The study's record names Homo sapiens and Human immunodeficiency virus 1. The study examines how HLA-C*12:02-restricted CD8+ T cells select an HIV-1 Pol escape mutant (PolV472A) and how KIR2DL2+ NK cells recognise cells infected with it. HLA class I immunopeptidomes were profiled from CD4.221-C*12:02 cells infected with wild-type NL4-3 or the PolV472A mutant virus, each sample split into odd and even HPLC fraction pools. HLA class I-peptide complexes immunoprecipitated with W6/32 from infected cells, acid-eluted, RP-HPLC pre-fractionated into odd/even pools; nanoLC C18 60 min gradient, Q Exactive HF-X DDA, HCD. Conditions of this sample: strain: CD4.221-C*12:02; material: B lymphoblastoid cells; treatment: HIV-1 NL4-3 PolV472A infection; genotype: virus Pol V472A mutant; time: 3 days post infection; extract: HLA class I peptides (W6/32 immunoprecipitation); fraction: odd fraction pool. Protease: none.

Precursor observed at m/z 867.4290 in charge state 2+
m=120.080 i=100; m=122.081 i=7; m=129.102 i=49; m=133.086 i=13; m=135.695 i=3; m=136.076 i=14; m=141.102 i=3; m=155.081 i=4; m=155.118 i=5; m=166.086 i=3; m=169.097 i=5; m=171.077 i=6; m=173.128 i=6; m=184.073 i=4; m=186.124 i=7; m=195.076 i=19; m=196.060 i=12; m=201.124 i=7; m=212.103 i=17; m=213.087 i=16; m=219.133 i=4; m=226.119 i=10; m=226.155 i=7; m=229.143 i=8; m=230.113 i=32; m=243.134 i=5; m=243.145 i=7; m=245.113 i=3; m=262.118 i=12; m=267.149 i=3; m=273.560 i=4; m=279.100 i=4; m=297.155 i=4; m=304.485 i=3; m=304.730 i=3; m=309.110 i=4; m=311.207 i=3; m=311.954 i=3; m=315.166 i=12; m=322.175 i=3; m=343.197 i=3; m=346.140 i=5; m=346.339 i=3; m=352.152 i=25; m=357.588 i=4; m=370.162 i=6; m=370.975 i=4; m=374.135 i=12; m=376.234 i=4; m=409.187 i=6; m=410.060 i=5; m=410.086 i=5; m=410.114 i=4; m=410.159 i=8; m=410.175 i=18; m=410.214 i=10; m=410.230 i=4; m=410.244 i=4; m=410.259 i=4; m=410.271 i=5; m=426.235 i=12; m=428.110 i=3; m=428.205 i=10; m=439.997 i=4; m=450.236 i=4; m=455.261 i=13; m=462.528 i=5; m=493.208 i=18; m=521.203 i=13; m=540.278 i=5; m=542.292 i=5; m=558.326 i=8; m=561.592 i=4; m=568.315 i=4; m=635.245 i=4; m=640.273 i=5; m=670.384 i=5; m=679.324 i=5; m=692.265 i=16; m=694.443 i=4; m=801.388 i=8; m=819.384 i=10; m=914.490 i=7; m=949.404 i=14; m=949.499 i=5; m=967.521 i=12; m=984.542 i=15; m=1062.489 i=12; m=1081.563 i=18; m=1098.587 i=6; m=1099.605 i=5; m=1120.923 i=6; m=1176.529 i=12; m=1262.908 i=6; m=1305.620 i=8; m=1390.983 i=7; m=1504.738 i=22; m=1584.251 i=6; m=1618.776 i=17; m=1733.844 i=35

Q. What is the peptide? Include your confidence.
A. (pyro)-QDFFNGKELNKSINP
How sure: 0.99
Runners-up: nothing close

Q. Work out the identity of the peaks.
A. 230.11 [y2 +NP], 343.20 [y3 +I], 558.33 [y5 +KS], 914.49 [y8 +ELN], 1099.61 [y10 +GK], 374.14 [b3 +(pyro)-QDF], 521.20 [b4 +F], 635.25 [b5 +N], 692.27 [b6 +G], 949.40 [b8 +KE], 1062.49 [b9 +L], 1176.53 [b10 +N], 1504.74 [b13 +KSI], 1618.78 [b14 +N], 212.10 [y2-H2O], 213.09 [y2-NH3], 801.39 [b14-NH3++], 346.14 [a3], 493.21 [a4], 1733.84 [prec], 297.16 [int GKE-H2O], 315.17 [int GKE], 409.19 [int FFN], 120.08 [immonium F]

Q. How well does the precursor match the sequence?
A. Calculation gives m/z 867.4283, hence an error of +0.8 ppm.

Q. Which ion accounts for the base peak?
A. mz=120.080; ion=immonium F; description=the immonium ion of phenylalanine